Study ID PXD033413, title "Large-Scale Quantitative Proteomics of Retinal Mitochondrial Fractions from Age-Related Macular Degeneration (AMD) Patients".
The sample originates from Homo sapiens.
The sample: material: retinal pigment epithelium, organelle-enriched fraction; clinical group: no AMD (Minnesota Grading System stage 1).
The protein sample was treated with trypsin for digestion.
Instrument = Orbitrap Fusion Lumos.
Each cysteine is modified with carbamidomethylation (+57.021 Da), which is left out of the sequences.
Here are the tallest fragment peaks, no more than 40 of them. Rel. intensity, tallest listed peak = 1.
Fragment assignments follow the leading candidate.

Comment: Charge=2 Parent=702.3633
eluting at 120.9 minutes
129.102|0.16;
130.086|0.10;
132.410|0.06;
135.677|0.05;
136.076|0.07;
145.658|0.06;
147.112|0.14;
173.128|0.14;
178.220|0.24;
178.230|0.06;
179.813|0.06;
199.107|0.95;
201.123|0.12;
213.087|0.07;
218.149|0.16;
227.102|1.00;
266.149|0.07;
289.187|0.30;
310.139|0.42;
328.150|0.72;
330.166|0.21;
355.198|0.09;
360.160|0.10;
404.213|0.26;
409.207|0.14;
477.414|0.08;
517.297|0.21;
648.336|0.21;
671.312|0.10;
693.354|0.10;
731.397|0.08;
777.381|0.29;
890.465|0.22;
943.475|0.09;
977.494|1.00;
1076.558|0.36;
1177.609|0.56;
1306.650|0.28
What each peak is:
- 129.102: y1-H2O
- 130.086: y1-NH3
- 147.112: y1
- 199.107: a2
- 201.123: y2-NH3
- 218.149: y2
- 227.102: b2
- 289.187: y3
- 310.139: b3-H2O
- 328.150: b3
- 330.166: int ETV
- 360.160: int MLD
- 404.213: y4
- 409.207: b4-H2O
- 517.297: y5
- 648.336: y6
- 693.354: prec-H2O^2
- 777.381: y7
- 890.465: y8
- 977.494: y9
- 1076.558: y10
- 1177.609: y11
- 1306.650: y12
Call: PETVSLEMLDAAK
Posterior probability: 90%
Next best: n/a
Modified residues: none
Formula: C60H102N14O22S
Share of listed intensity explained: 86%
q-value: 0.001
Protein match: Protein FAM162A (FAM162A, Q96A26)
Neutral mass: 1402.712 Da
Cleavage: one end was not made by the enzyme
Order not shown by the fragments: none